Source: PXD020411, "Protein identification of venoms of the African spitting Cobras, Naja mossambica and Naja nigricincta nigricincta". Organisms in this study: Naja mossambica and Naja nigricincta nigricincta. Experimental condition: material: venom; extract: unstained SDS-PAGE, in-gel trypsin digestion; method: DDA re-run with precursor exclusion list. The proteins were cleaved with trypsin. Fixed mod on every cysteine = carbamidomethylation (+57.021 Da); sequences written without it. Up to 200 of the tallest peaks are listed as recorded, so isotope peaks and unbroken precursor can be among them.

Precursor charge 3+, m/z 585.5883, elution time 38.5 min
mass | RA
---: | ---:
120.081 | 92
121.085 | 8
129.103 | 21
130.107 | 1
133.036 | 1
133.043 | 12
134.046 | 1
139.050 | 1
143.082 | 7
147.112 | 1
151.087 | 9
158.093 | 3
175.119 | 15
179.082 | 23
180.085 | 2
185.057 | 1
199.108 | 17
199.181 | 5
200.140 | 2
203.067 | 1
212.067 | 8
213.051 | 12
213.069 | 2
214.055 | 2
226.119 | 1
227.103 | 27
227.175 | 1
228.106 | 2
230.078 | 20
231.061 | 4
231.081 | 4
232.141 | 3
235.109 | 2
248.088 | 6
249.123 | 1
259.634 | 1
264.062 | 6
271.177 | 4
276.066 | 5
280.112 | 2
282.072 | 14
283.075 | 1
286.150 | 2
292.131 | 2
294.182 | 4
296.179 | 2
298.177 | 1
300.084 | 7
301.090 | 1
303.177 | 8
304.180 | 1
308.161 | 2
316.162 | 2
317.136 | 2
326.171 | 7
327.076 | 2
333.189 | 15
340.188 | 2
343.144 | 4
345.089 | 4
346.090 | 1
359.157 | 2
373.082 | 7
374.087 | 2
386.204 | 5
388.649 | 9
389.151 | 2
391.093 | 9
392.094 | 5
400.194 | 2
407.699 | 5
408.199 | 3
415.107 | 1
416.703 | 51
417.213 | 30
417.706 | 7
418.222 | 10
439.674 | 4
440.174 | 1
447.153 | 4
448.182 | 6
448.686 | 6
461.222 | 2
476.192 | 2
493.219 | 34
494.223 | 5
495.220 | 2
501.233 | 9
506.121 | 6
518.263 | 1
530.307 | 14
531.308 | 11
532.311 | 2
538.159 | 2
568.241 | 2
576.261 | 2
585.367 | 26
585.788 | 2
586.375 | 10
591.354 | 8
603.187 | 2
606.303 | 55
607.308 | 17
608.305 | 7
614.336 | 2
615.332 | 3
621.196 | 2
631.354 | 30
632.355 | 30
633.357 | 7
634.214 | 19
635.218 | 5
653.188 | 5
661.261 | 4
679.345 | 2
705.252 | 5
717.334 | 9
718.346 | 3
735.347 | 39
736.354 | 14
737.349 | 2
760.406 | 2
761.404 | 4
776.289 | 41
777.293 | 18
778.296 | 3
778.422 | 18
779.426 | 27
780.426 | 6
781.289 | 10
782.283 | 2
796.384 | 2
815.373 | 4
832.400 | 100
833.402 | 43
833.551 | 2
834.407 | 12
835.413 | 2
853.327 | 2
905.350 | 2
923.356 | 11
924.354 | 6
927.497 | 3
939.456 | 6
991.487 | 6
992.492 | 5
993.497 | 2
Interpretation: AAKN[+0.9840]DCDFPELCTGR
Certainty: 99%
Alternatives: nothing close
Mods: deamidation on N4
Formula: C71H111N21O27S2
Calculated mass: 1753.7400 Da
Precursor error: +1.8 ppm
Bond coverage: 13 of 14
Protein: Snake venom metalloproteinase-disintegrin-like mocarhagin (Q10749)
Protein positions: 468-482
Precursor neutral mass: 1753.743 Da
Assigned peaks: 120.081 is immonium F, 121.085 is immonium F isotope, 133.043 is immonium C(cam), 134.046 is immonium C(cam) isotope, 143.082 is b2, 158.093 is y1-NH3, 175.119 is y1, 199.108 is internal-PE-CO, 200.140 is internal-AK, 203.067 is internal-N[+0.9840]D-CO, 227.103 is internal-PE, 228.106 is internal-PE isotope, 231.061 is internal-N[+0.9840]D, 232.141 is y2, 271.177 is b3, 276.066 is internal-DC, 316.162 is y3-NH3, 333.189 is y3, 340.188 is internal-PEL, 359.157 is internal-KN[+0.9840]D, 386.204 is b4, 388.649 is b7++, 389.151 is b7++ isotope, 391.093 is internal-N[+0.9840]DC, 392.094 is internal-N[+0.9840]DC isotope, 407.699 is y7-H2O++, 408.199 is y7-H2O++ isotope, 416.703 is y7++, 476.192 is y4-NH3, 493.219 is y4, 494.223 is y4 isotope, 501.233 is b5, 506.121 is internal-N[+0.9840]DCD, 538.159 is internal-DCDF, 606.303 is y5, 607.308 is y5 isotope, 661.261 is b6, 717.334 is y6-H2O, 735.347 is y6, 736.354 is y6 isotope, 776.289 is b7, 777.293 is b7 isotope, 778.296 is b7 2nd isotope, 815.373 is y7-NH3, 832.400 is y7, 833.402 is y7 isotope, 834.407 is y7 2nd isotope, 835.413 is y7 3rd isotope, 905.350 is b8-H2O, 923.356 is b8, 924.354 is b8 isotope